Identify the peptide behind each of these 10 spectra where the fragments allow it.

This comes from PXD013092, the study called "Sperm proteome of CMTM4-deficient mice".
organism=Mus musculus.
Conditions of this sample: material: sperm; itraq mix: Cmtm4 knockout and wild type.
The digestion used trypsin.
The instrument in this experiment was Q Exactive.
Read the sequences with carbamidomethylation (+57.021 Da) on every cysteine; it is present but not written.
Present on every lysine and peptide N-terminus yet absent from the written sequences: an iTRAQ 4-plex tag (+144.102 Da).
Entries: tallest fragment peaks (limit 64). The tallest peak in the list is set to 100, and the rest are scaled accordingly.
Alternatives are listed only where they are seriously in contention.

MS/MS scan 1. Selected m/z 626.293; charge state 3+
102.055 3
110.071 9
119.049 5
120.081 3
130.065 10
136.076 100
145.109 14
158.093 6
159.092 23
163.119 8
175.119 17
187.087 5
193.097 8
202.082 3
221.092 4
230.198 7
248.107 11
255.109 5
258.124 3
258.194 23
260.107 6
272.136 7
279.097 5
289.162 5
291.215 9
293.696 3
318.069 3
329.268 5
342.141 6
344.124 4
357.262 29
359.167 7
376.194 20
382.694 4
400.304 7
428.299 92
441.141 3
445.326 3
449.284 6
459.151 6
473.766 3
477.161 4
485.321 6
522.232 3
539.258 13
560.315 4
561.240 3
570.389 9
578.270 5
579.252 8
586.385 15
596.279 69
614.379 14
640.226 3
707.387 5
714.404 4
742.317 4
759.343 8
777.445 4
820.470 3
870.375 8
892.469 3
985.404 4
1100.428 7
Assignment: LVAWYDN(-nh3)EYGYSNR (0.75); else another sequence or form (0.25)
Measured neutral mass: 1875.857 Da
Ions assigned: 102.055 is immonium E | 136.076 is immonium Y | 145.109 is tag ion | 158.093 is y1-NH3+ | 159.092 is immonium W | 175.119 is y1+ | 193.097 is int(YG-CO) | 202.082 is int(SN) | 221.092 is int(YG) | 230.198 is a1+ | 258.124 is int(AW) | 258.194 is b1+ | 272.136 is y2-NH3+ | 279.097 is int(YD) | 289.162 is y2+ | 329.268 is a2+ | 357.262 is b2+ | 359.167 is y3-NH3+ | 376.194 is y3+ | 400.304 is a3+ | 428.299 is b3+ | 522.232 is y4-NH3+ | 539.258 is y4+ | 578.270 is y5-H2O+ | 579.252 is y5-NH3+ | 586.385 is a4+ | 596.279 is y5+ | 614.379 is b4+ | 742.317 is y6-NH3+ | 759.343 is y6+ | 777.445 is b5+ | 870.375 is y7-H2O+ | 892.469 is b6+ | 985.404 is y8+ | 1100.428 is y9+

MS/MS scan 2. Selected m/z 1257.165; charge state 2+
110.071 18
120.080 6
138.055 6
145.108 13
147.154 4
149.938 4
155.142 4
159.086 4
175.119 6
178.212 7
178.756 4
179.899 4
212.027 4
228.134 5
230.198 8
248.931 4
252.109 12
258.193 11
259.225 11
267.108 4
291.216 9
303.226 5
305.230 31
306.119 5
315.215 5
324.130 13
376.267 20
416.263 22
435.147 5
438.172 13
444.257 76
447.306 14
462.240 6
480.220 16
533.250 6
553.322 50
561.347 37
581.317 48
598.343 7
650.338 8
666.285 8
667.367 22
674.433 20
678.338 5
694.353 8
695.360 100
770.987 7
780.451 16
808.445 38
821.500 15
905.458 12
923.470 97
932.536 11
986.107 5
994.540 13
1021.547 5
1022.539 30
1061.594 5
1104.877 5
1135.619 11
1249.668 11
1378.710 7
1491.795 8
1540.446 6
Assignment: unassigned
Measured neutral mass: 2512.315 Da

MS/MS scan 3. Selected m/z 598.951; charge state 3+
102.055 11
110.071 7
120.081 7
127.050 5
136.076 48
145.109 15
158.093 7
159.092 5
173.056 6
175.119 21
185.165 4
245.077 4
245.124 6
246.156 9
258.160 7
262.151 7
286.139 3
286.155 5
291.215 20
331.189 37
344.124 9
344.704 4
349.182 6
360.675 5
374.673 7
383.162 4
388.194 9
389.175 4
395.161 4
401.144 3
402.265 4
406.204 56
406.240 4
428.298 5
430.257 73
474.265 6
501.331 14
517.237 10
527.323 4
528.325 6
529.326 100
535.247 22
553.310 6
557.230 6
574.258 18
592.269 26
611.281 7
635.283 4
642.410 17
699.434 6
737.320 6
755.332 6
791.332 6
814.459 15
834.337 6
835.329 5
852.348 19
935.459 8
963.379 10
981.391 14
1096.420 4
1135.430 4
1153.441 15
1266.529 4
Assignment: WVVIGDEN(-nh3)YGEGSSR (0.75); else another sequence or form (0.25)
Measured neutral mass: 1793.831 Da
Ions assigned: 102.055 is immonium E | 136.076 is immonium Y | 145.109 is tag ion | 158.093 is y1-NH3+ | 159.092 is immonium W | 173.056 is int(GD) | 175.119 is y1+ | 245.077 is int(DE) | 245.124 is y2-NH3+ | 262.151 is y2+ | 286.139 is int(IGD) | 331.189 is b1+ | 349.182 is y3+ | 388.194 is y4-H2O+ | 389.175 is y4-NH3+ | 402.265 is a2+ | 406.204 is y4+ | 430.257 is b2+ | 501.331 is a3+ | 517.237 is y5-H2O+ | 529.326 is b3+ | 535.247 is y5+ | 574.258 is y6-H2O+ | 592.269 is y6+ | 642.410 is b4+ | 699.434 is b5+ | 737.320 is y7-H2O+ | 755.332 is y7+ | 814.459 is b6+ | 834.337 is y8-H2O+ | 835.329 is y8-NH3+ | 852.348 is y8+ | 963.379 is y9-H2O+ | 981.391 is y9+ | 1096.420 is y10+ | 1135.430 is y11-H2O+ | 1153.441 is y11+ | 1266.529 is y12+

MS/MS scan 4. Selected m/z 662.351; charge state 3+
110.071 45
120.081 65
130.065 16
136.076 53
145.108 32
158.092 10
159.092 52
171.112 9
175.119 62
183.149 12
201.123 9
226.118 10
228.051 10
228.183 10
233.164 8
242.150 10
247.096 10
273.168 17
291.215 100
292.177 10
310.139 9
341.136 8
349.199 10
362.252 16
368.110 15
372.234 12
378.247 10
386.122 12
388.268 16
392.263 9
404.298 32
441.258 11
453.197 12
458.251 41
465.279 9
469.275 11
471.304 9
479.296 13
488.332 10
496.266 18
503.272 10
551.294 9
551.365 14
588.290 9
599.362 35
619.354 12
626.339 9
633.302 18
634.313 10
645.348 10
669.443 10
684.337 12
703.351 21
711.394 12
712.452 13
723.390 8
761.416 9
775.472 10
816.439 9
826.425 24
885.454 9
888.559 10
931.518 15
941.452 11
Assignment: VINQILTEMDGM(ox)STK isolated at M+1 (0.70); else VINQILTEM(ox)DGMSTK isolated at M+1 (0.25)
Species: Mus musculus
Measured neutral mass: 1984.031 Da (M+1 peak)
Ions assigned for the leading candidate: 145.108 is tag ion | 291.215 is y1+ | 392.263 is y2+ | 471.304 is b3+ | 479.296 is y3+ | 599.362 is b4+ | 619.354 is y5-CH4SO+ | 626.339 is y4+ | 684.337 is y11-H2O++ | 712.452 is b5+

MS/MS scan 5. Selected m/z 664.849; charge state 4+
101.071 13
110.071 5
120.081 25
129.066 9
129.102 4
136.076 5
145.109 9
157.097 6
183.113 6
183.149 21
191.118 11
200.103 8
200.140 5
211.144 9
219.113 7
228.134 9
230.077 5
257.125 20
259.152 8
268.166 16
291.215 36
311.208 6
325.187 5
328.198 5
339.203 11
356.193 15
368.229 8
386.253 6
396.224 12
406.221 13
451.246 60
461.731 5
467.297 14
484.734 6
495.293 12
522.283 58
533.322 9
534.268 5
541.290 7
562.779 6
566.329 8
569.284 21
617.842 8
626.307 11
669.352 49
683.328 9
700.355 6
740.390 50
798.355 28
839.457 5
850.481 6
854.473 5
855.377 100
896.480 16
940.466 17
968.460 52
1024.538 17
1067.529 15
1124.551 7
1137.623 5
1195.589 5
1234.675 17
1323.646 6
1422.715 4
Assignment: NFYGGN(deam)GIVGAQVPLGAGVAFACK (0.99)
Modified residues: deamidation on N6
Species: Mus musculus
Measured neutral mass: 2655.367 Da
Ions assigned: 101.071 is immonium Q | 120.081 is immonium F | 129.066 is int(GA) | 129.102 is int(VG-CO) | 136.076 is immonium Y | 145.109 is tag ion | 157.097 is int(VG) | 183.149 is int(PL-CO) | 191.118 is int(AF-CO) | 200.103 is int(AQ) | 200.140 is int(QV-CO) | 211.144 is int(PL) | 219.113 is int(AF) | 228.134 is int(QV) | 230.077 is int(GGN(deam)) | 257.125 is int(GAQ) | 259.152 is b1+ | 268.166 is int(PLG) | 291.215 is y1+ | 325.187 is int(QVP) | 339.203 is int(PLGA) | 356.193 is int(VGAQ) | 396.224 is int(AQVP) | 406.221 is b2+ | 451.246 is y2+ | 495.293 is int(PLGAGV) | 522.283 is y3+ | 541.290 is a3+ | 569.284 is b3+ | 617.842 is y11++ | 626.307 is b4+ | 669.352 is y4+ | 683.328 is b5+ | 740.390 is y5+ | 798.355 is b6+ | 839.457 is y6+ | 855.377 is b7+ | 896.480 is y7+ | 940.466 is a8+ | 968.460 is b8+ | 1024.538 is y9+ | 1067.529 is b9+ | 1124.551 is b10+ | 1137.623 is y10+ | 1195.589 is b11+ | 1234.675 is y11+ | 1323.646 is b12+ | 1422.715 is b13+

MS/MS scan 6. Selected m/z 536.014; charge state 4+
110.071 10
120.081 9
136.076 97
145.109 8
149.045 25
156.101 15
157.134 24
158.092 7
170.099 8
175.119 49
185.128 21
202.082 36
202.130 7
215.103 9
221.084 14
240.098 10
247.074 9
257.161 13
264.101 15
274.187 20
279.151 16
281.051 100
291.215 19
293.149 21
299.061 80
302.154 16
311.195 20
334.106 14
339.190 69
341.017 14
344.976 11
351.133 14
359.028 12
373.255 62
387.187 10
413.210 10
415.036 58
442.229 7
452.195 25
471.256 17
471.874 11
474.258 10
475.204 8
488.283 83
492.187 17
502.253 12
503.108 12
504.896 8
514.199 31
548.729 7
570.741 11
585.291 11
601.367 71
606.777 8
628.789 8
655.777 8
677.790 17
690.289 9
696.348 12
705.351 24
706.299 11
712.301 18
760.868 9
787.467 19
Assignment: GHYTEGAELVDSVLDVVR with a calcium ion in place of two protons (+37.947 Da); the site is not settled (0.90)
Measured neutral mass: 2140.027 Da
Ions assigned: 110.071 is immonium H | 136.076 is immonium Y | 145.109 is tag ion | 158.092 is y1-NH3+ | 170.099 is b2++ | 175.119 is y1+ | 202.130 is b1+ | 215.103 is int(VD) | 257.161 is y2-NH3+ | 274.187 is y2+ | 293.149 is b4-H2O++ | 302.154 is b4++ | 311.195 is a2+ | 339.190 is b2+ | 373.255 is y3+ | 471.256 is y4-NH3+ | 474.258 is a3+ | 488.283 is y4+ | 502.253 is b3+ | 514.199 is b8++ | 570.741 is b9++ | 585.291 is b4-H2O+ | 601.367 is y5+ | 677.790 is b11++ | 696.348 is y13-H2O++ | 705.351 is y13++ | 712.301 is b12-H2O++ | 760.868 is y14-H2O++ | 787.467 is y7+

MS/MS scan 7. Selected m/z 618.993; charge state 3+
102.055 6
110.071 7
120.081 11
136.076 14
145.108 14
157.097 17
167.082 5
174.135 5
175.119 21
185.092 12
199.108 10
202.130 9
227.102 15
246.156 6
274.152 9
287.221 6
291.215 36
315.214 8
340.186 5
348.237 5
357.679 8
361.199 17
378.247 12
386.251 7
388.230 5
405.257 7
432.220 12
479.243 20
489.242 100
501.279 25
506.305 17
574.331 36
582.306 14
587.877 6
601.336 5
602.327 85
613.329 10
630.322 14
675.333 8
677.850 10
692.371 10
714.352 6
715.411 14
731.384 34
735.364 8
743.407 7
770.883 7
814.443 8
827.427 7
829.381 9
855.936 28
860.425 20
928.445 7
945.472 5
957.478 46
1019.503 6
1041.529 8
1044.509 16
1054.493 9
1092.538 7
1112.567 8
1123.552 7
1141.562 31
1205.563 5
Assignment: GLADELALVDADTNK, carrying a sodium ion in place of a proton (+21.982 Da) at an undetermined site (0.90)
Measured neutral mass: 1853.957 Da
Ions assigned: 102.055 is immonium E | 145.108 is tag ion | 174.135 is a1+ | 202.130 is b1+ | 287.221 is a2+ | 291.215 is y1+ | 315.214 is b2+ | 386.251 is b3+ | 388.230 is y2-NH3+ | 405.257 is y2+ | 501.279 is b4+ | 506.305 is y3+ | 602.327 is a5+ | 613.329 is y10++ | 630.322 is b5+ | 677.850 is y11++ | 692.371 is y5+ | 715.411 is a6+ | 735.364 is y12++ | 743.407 is b6+ | 770.883 is y13++ | 814.443 is b7+ | 827.427 is y14++ | 829.381 is y6+ | 928.445 is y7+ | 1041.529 is y8+ | 1112.567 is y9+

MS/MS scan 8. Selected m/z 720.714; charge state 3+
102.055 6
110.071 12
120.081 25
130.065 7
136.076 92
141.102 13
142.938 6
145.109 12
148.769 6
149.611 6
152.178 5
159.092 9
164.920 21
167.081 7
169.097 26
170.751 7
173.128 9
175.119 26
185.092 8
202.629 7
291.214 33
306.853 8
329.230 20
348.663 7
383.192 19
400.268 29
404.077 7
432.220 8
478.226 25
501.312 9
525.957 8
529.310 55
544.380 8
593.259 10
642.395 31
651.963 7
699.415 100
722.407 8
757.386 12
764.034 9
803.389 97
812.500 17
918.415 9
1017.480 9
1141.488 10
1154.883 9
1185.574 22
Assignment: AIAELGIYPAVDPLDS(fo)TSR (0.35); else AIAELGIYPAVDPLDSTS(fo)R (0.35); else AIAELGIYPAVDPLDST(fo)SR (0.15)
Species: Mus musculus
Measured neutral mass: 2159.120 Da
Ions assigned for the leading candidate: 102.055 is immonium E | 136.076 is immonium Y | 141.102 is int(PA-CO) | 145.109 is tag ion | 169.097 is int(PA) | 175.119 is y1+ | 329.230 is b2+ | 383.192 is int(PAVD) | 400.268 is b3+ | 478.226 is y4+ | 501.312 is a4+ | 529.310 is b4+ | 642.395 is b5+ | 699.415 is b6+ | 803.389 is y7+ | 812.500 is b7+ | 918.415 is y8+ | 1017.480 is y9+ | 1185.574 is y11+

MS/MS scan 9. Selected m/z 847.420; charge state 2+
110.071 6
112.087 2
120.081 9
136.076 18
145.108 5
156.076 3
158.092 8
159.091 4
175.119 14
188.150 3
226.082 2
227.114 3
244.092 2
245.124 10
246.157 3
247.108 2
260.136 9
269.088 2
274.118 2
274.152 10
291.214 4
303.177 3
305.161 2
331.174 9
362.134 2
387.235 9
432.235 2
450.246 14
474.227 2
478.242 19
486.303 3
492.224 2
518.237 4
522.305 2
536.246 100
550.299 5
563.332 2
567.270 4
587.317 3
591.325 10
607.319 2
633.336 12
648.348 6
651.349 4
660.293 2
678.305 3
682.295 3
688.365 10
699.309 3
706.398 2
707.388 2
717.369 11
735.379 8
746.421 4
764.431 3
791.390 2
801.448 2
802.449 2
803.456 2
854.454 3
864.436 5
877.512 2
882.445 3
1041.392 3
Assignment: DAFLGSFLYEYS(-h2o)R (0.60); else DAFLGSFLYE(-h2o)YSR (0.30)
Species: Bos taurus
Measured neutral mass: 1692.825 Da
Ions assigned for the leading candidate: 112.087 is immonium R-NH3 | 120.081 is immonium F | 136.076 is immonium Y | 145.108 is tag ion | 158.092 is y1-NH3+ | 175.119 is y1+ | 227.114 is y2-NH3+ | 260.136 is b1+ | 303.177 is a2+ | 331.174 is b2+ | 362.134 is int(EYS(-h2o)) | 450.246 is a3+ | 478.242 is b3+ | 518.237 is y4-H2O+ | 536.246 is y4+ | 563.332 is a4+ | 591.325 is b4+ | 648.348 is b5+ | 699.309 is y5+ | 707.388 is a6+ | 717.369 is b6-H2O+ | 735.379 is b6+ | 854.454 is a7+ | 864.436 is b7-H2O+ | 882.445 is b7+

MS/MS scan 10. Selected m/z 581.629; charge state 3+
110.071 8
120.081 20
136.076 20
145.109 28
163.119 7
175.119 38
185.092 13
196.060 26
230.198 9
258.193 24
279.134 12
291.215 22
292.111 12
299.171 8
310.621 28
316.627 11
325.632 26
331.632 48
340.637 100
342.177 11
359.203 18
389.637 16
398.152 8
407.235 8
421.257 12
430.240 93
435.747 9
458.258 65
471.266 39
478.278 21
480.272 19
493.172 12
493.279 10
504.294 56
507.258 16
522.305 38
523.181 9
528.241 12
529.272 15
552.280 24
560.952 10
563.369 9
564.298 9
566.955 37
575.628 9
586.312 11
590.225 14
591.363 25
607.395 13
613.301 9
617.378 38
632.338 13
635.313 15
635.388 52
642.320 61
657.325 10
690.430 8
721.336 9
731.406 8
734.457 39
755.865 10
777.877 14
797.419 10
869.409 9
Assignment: LYTLVLTDPDAPSR + a calcium ion in place of two protons (+37.947 Da) (site open) (0.90)
Species: Mus musculus
Measured neutral mass: 1741.865 Da
Ions assigned: 136.076 is immonium Y | 145.109 is tag ion | 175.119 is y1+ | 185.092 is int(PS) | 230.198 is a1+ | 258.193 is b1+ | 292.111 is y5++ | 331.632 is y6-H2O++ | 340.637 is y6++ | 342.177 is y3-NH3+ | 359.203 is y3+ | 389.637 is y7-NH3++ | 398.152 is y7++ | 421.257 is b2+ | 430.240 is y4+ | 504.294 is b3-H2O+ | 522.305 is b3+ | 575.628 is p-H2O+++ | 607.395 is a4+ | 617.378 is b4-H2O+ | 635.388 is b4+ | 734.457 is b5+